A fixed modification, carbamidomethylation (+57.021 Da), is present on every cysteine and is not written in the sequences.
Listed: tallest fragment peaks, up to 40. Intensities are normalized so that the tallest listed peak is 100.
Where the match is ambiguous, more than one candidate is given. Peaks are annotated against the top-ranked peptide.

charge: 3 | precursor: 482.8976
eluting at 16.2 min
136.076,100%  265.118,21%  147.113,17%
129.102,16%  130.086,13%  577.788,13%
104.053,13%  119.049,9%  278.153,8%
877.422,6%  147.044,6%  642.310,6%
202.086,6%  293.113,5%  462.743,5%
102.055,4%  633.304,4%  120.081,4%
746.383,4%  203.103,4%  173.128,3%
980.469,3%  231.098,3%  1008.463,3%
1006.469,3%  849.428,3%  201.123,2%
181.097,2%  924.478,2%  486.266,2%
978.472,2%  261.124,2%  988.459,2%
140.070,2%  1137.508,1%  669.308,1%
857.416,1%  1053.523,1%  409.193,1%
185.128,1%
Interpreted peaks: 147.113 is y1 +K | 278.153 is y2 +M | 409.193 is y3 +M | 669.308 is y5 +PY | 924.478 is y7 +VR | 462.743 is y7++ | 1053.523 is y8 +E | 577.788 is y9++ +T | 642.310 is y10++ +E | 293.113 is b2 +YE | 129.102 is y1-H2O | 130.086 is y1-NH3 | 261.124 is y2-NH3 | 633.304 is y10-H2O++ | 857.416 is b7-H2O | 265.118 is a2 | 203.103 is int(ET-CO) | 231.098 is int(ET) | 486.266 is int(TEVR) | 102.055 is Imm-E | 104.053 is Imm-M | 136.076 is Imm-Y
What it could be:
- YETEVRPYMMK (confidence 99%)
Chemical formula: C64H99N15O19S2
Error: +1.8 ppm
Bond coverage: 8 of 10
Protein match: Large ribosomal subunit protein uL5 (rplE, B5Y976)
Position in protein: 7-17
Neutral mass: 1445.671 Da
Order taken from the database: V5-R6, P7-Y8

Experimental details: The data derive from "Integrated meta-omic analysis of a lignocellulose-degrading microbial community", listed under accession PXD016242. The sample: organism: SEM1b microbial consortium (Ruminiclostridium thermocellum, Coprothermobacter proteolyticus, Methanothermobacter thermautotrophicus and others); material: cells from culture; medium: spruce cellulose medium; time: 13 h. Digested with trypsin. Data were collected with HCD fragmentation on Q Exactive.